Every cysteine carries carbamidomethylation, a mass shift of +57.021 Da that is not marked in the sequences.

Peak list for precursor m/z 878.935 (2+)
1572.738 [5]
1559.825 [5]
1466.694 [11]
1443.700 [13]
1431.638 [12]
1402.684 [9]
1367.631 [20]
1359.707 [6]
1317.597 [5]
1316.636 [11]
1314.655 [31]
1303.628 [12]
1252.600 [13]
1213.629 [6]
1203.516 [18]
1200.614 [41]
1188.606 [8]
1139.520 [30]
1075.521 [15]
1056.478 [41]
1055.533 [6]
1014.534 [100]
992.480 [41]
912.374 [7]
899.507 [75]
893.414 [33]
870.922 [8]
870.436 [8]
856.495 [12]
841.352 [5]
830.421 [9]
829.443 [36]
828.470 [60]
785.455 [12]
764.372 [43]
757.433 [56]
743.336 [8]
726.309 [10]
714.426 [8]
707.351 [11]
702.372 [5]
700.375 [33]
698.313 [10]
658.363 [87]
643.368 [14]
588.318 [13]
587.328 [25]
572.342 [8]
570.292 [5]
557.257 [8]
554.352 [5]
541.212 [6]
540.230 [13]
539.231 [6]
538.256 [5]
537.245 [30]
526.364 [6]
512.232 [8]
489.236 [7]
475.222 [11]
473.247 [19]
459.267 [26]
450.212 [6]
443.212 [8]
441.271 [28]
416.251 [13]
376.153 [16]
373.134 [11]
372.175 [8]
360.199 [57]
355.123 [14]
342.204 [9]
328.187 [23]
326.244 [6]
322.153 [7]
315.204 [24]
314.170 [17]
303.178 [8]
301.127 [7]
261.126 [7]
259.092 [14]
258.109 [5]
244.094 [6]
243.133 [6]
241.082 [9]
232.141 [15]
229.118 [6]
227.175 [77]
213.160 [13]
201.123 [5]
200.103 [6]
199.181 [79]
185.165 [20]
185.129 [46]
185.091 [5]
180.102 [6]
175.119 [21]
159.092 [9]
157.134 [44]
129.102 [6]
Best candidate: ALEENWDAAVAQVGAGR (prob. 0.99)
Molecular formula: C75H117N23O26
Calculated mass: 1755.8540 Da
Intensity explained: 46%
Bonds covered: 15 of 16
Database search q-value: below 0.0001
Species: Frankia alni
Marked peaks:
ion	m/z
a2	157.134
immonium W	159.092
y1	175.119
b2	185.129
AQ internal	200.103
y2	232.141
EE-H2O internal	241.082
LE internal	243.133
EN internal	244.094
DAA internal	258.109
EE internal	259.092
y3	303.178
b3	314.170
EEN-H2O internal	355.123
y4	360.199
LEE internal	372.175
EEN internal	373.134
b4	443.212
y5	459.267
b5-NH3	540.230
b5	557.257
y6	587.328
y7	658.363
b6-NH3	726.309
b6	743.336
y8	757.433
y9	828.470
y10	899.507
b8-NH3	912.374
y11	1014.534
y12	1200.614
y13	1314.655
y14	1443.700
y15	1572.738
Apparently also in the isolation window: LIVDLM(ox)YEGGISQM(ox)R [z=2] - b2 227.175, y2 322.153, b3 326.244, b4 441.271, y3 450.212, y4 537.245, b5 554.352, y6 707.351, y7 764.372, y8 893.414, y9 1056.478, y10 1203.516

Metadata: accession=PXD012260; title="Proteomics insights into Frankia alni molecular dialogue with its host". Sample source (organism): Frankia alni ACN14a. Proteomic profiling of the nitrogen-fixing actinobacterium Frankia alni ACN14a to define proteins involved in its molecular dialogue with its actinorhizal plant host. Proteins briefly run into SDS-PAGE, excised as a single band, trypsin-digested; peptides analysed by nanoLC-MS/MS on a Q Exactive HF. Conditions of this sample: strain: ACN14a. Enzyme used for proteolysis: trypsin.